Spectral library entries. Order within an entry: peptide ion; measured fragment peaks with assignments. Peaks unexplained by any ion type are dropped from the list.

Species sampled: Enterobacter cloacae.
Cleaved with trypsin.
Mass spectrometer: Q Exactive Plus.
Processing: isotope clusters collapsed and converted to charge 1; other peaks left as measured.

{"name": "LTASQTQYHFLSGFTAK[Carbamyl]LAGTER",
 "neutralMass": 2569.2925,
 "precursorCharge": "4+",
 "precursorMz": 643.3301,
 "m_z": [187.145,197.129,215.140,268.166,388.183,405.211,444.221,445.204,462.232,515.259,516.246,533.269,646.354,712.358,800.428,817.457,871.466,888.491,1177.568,1262.652,1290.654,1359.668,1377.679,1416.698,1434.697,1581.774,1664.810,1682.818,1735.851,1753.861],
 "h": [14,15,12,10,3,5,3,5,60,3,4,100,74,3,14,11,7,4,6,3,7,3,5,6,8,7,17,6,7,7],
 "label": ["a(2)","b(2)-H2O","b(2)","b(3)-H2O","y(3)-NH3","y(3)","y(4)-H2O","y(4)-NH3","y(4)","y(5)-H2O","y(5)-NH3","y(5)","y(6)","b(7)-H2O","y(7)-NH3","y(7)","y(8)-NH3","y(8)","b(10)","y(12)-H2O","b(11)","b(12)-H2O","b(12)","b(13)-H2O","b(13)","b(14)","b(15)-H2O","b(15)","b(16)-H2O","b(16)"]}
Certainty: 90%

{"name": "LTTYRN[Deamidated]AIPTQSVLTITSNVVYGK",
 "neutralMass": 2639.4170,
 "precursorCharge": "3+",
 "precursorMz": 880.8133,
 "m_z": [187.144,199.108,204.135,215.139,309.157,327.167,367.198,402.199,414.199,466.268,513.266,626.351,635.351,679.380,750.381,766.412,821.420,867.459,906.507,916.496,934.501,980.543,1081.591,1132.600,1176.667,1194.676,1242.652,1260.661,1293.745,1329.681,1347.695,1380.773,1428.756,1446.760,1660.894],
 "h": [4,3,10,5,7,10,22,4,7,13,3,4,4,7,12,17,17,42,15,3,100,22,38,9,3,33,5,13,3,34,21,6,13,14,3],
 "label": ["a(2)","internal PT","y(2)","b(2)","internal PTQ-H2O","internal PTQ","y(3)","internal TSNV","internal PTQS","y(4)","internal PTQSV","internal PTQSVL","b(5)","y(6)","b(6)","y(7)","b(7)","y(8)","a(8)","b(8)-H2O","b(8)","y(9)","y(10)","b(10)","y(11)-H2O","y(11)","b(11)-H2O","b(11)","y(12)","b(12)-H2O","b(12)","y(13)","b(13)-H2O","b(13)","b(15)"]}
Certainty: 99%